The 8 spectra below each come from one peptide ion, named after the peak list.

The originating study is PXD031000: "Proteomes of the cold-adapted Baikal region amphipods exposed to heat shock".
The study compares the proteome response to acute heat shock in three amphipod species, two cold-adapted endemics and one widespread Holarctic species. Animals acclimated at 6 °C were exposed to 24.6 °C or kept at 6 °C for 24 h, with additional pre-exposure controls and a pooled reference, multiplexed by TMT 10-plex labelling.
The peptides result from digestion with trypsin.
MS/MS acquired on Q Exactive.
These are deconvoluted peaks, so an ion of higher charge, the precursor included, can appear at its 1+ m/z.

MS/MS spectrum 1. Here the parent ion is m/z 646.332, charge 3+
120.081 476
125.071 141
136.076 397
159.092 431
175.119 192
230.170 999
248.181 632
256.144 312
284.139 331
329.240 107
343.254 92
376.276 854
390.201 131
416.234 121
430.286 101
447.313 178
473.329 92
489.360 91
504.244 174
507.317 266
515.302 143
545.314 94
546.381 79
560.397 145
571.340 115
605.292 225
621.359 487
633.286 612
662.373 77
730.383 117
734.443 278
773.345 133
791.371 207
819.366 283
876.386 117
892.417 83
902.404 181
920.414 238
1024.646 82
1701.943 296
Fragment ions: 159.092 Imm-W; 230.170 cleaved tag; 256.144 internal PW-CO; 284.139 internal PW; 376.276 y1; 390.201 b1; 504.244 b2; 507.317 y2; 605.292 a3; 621.359 y3; 633.286 b3; 734.443 y4; 791.371 a4; 819.366 b4; 892.417 a5; 902.404 b5-H2O; 920.414 b5
Proposed sequence: (tmt)-C(cam)NEWTPWLNMK(tmt)
Probability correct: 0.99
Mods: a TMT 6/10/11-plex tag on the N-terminus, carbamidomethylation on C1 and a TMT 6/10/11-plex tag on K11 | Monoisotopic mass: 1935.9741 Da | Precursor neutral mass: 1935.974 Da

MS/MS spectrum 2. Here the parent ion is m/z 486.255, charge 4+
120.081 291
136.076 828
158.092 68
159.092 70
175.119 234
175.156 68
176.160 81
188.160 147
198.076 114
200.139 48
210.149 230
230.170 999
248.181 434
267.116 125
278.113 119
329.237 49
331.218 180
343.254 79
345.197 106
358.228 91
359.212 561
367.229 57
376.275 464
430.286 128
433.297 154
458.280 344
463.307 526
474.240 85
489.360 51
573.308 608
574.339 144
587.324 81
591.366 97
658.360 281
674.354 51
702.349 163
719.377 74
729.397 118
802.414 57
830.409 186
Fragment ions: 136.076 Imm-Y; 230.170 cleaved tag; 278.113 internal YN; 331.218 a1; 359.212 b1; 376.275 y1; 430.286 a2; 458.280 b2; 463.307 y2; 573.308 b3; 574.339 y3-NH3; 591.366 y3; 674.354 a4; 702.349 b4; 802.414 a5; 830.409 b5
Proposed sequence: (tmt)-EVDEQMYNIQSK(tmt)
Probability correct: 0.99
Mods: a TMT 6/10/11-plex tag on the N-terminus and a TMT 6/10/11-plex tag on K12 | Monoisotopic mass: 1940.9919 Da | Precursor neutral mass: 1940.991 Da

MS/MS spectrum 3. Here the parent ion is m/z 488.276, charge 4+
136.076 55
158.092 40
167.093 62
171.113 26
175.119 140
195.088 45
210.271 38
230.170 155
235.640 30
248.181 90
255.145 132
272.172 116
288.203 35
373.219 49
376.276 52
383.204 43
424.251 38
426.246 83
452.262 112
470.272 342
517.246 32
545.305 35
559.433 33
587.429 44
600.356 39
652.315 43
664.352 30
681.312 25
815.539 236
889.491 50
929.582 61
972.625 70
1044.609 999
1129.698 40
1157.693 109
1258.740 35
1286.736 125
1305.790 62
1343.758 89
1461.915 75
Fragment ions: 158.092 y1-NH3; 167.093 internal GH-CO; 175.119 y1; 195.088 internal GH; 230.170 cleaved tag; 235.640 y4²⁺; 255.145 y2-NH3; 272.172 y2; 373.219 y3; 452.262 y4-H2O; 470.272 y4; 559.433 a1; 587.429 b1; 664.352 y6; 815.539 b3; 929.582 b4; 1044.609 b5; 1129.698 a6; 1157.693 b6; 1258.740 a7; 1286.736 b7; 1343.758 b8
Proposed sequence: (tmt)-K(tmt)IDNDLEGHPTPR
Probability correct: 0.99
Mods: a TMT 6/10/11-plex tag on the N-terminus and a TMT 6/10/11-plex tag on K1 | Monoisotopic mass: 1949.0736 Da | Precursor neutral mass: 1949.075 Da

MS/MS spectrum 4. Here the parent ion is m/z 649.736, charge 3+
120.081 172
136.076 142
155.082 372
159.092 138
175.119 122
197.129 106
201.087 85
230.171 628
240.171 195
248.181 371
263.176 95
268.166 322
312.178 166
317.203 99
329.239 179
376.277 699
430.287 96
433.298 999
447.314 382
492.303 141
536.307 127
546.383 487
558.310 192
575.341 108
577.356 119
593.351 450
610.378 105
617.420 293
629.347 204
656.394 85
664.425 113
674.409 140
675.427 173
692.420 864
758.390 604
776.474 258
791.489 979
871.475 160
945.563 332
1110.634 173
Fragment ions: 136.076 Imm-Y; 155.082 internal PG; 197.129 internal VP; 230.171 cleaved tag; 268.166 internal PGI; 329.239 b1; 376.277 y1; 433.298 y2; 492.303 b2; 546.383 y3; 575.341 b3-H2O; 593.351 b3; 664.425 a4; 674.409 b4-H2O; 675.427 y4; 692.420 b4; 776.474 y5; 791.489 b5; 945.563 b7
Proposed sequence: (tmt)-VYTVVPGILTELGK(tmt)
Probability correct: 0.99
Mods: a TMT 6/10/11-plex tag on the N-terminus and a TMT 6/10/11-plex tag on K14 | Monoisotopic mass: 1946.1858 Da | Precursor neutral mass: 1946.186 Da

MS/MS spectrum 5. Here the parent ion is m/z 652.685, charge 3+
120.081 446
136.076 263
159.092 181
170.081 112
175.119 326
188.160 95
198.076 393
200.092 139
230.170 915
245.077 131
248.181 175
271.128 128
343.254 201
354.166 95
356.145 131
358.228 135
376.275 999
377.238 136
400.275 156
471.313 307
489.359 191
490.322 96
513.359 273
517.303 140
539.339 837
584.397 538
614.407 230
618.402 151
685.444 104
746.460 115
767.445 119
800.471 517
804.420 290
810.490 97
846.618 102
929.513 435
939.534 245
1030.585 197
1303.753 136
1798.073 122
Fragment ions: 136.076 Imm-Y; 230.170 cleaved tag; 343.254 b1; 376.275 y1; 400.275 b2; 513.359 b3; 539.339 y2; 614.407 b4; 685.444 b5; 800.471 b6
Proposed sequence: (tmt)-LGITADDMEEIYK(tmt)
Probability correct: 0.99
Mods: a TMT 6/10/11-plex tag on the N-terminus and a TMT 6/10/11-plex tag on K13 | Monoisotopic mass: 1955.0327 Da | Precursor neutral mass: 1955.033 Da

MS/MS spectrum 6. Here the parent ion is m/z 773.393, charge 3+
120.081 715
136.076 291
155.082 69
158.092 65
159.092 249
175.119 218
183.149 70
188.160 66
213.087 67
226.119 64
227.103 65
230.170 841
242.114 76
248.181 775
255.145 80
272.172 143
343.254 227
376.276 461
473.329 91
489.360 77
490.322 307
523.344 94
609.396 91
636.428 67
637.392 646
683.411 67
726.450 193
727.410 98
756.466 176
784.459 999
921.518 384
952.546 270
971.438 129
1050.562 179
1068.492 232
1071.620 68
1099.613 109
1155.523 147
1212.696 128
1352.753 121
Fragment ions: 120.081 Imm-F; 155.082 internal PG; 158.092 y1-NH3; 175.119 y1; 230.170 cleaved tag; 242.114 internal SPG; 255.145 y2-NH3; 272.172 y2; 343.254 b1; 490.322 b2; 609.396 a3; 637.392 b3; 756.466 a4; 784.459 b4; 921.518 b5; 971.438 y8; 1050.562 b6; 1068.492 y9; 1155.523 y10
Proposed sequence: (tmt)-LFFFHELSPGSC(cam)FFTPR
Probability correct: 0.99
Mods: a TMT 6/10/11-plex tag on the N-terminus and carbamidomethylation on C12 | Monoisotopic mass: 2317.1557 Da | Precursor neutral mass: 2317.157 Da

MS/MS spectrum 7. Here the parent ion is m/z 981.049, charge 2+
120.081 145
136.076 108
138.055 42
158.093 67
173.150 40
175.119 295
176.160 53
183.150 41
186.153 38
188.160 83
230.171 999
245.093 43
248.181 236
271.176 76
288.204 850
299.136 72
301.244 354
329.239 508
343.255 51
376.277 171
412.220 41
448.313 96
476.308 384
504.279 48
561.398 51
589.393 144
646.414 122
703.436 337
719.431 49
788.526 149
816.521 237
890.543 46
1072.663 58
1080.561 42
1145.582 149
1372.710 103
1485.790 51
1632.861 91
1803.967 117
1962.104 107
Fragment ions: 120.081 Imm-F; 158.093 y1-NH3; 175.119 y1; 230.171 cleaved tag; 271.176 y2-NH3; 288.204 y2; 299.136 internal PSN; 301.244 a1; 329.239 b1; 412.220 internal LPSN; 448.313 a2; 476.308 b2; 504.279 y4; 561.398 a3; 589.393 b3; 646.414 b4; 703.436 b5; 788.526 a6; 816.521 b6; 1145.582 y10; 1372.710 y13; 1485.790 y14; 1632.861 y15
Proposed sequence: (tmt)-VFLGGLPSNLTETDLR
Probability correct: 0.99
Mods: a TMT 6/10/11-plex tag on the N-terminus | Monoisotopic mass: 1960.0832 Da | Precursor neutral mass: 1960.083 Da

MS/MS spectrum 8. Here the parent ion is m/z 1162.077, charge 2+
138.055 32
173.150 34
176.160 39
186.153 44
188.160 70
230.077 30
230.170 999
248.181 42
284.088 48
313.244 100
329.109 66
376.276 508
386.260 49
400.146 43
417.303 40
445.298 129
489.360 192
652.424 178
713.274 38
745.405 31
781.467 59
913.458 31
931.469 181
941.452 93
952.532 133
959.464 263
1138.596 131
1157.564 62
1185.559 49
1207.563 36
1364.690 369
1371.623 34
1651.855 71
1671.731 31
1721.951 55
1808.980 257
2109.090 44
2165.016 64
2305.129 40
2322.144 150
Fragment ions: 230.077 internal DN; 230.170 cleaved tag; 329.109 b3; 376.276 y1; 400.146 b4; 417.303 internal SK(tmt)-CO; 445.298 internal SK(tmt); 489.360 y2; 652.424 y3; 781.467 y4; 931.469 a7; 941.452 b7-H2O; 952.532 y6; 959.464 b7; 1138.596 y8; 1157.564 a9; 1185.559 b9; 1364.690 y10; 1371.623 b11; 1671.731 b14; 1721.951 y11; 1808.980 y12; 2109.090 y15
Proposed sequence: (ac)-GDNADSK(tmt)PEGEGNEYIK(tmt)
Probability correct: 0.99
Mods: acetylation on the N-terminus, a TMT 6/10/11-plex tag on K7 and a TMT 6/10/11-plex tag on K17 | Monoisotopic mass: 2322.1381 Da | Precursor neutral mass: 2322.139 Da